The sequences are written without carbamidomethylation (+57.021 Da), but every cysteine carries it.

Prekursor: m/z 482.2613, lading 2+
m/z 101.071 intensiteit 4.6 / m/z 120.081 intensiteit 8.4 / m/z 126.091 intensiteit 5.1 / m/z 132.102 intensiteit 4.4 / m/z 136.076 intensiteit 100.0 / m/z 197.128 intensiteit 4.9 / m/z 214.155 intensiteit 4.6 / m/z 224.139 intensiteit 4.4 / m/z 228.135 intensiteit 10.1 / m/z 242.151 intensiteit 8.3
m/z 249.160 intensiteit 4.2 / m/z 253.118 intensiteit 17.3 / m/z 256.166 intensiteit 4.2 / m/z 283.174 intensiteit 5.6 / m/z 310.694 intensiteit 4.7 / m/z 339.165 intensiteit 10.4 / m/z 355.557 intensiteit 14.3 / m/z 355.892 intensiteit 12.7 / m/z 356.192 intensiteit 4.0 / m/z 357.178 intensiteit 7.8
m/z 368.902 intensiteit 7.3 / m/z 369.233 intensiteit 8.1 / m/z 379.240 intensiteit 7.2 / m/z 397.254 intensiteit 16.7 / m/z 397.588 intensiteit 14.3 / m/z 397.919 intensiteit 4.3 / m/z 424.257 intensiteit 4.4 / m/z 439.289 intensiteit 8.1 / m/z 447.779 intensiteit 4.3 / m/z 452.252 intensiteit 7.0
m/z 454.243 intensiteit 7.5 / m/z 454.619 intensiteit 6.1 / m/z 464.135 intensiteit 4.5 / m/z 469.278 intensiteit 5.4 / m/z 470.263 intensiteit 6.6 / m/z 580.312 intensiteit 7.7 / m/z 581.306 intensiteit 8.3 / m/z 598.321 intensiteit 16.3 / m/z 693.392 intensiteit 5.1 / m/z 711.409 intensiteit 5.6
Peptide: QINLELYA 0.98
Modified residues: none; Theoretical neutral mass: 962.5073 Da; Matched intensity: 57%; Bonds covered: 5 of 7; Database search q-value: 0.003; Specificity: one end was not made by the enzyme; Order not fixed by the main ion series: Q1-I2, Y7-A8
Assignments:
- 136.08: imm Y
- 253.12: y2
- 598.32: b5
- 339.17: b3-NH3
- 228.14: int(IN)
- 242.15: b2
- 357.18: int(NLE)
- 580.31: b5-H2O
- 452.25: b4-NH3
- 470.26: int(INLE)
- 711.41: b6
- 469.28: b4
- 693.39: b6-H2O
- 214.16: a2
- 101.07: a1
- 224.14: b2-H2O
- 356.19: b3

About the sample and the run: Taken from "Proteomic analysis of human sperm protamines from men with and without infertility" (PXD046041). Sample source (organism): Homo sapiens. Proteins were proteolysed with trypsin. Data acquired on Orbitrap Fusion Lumos.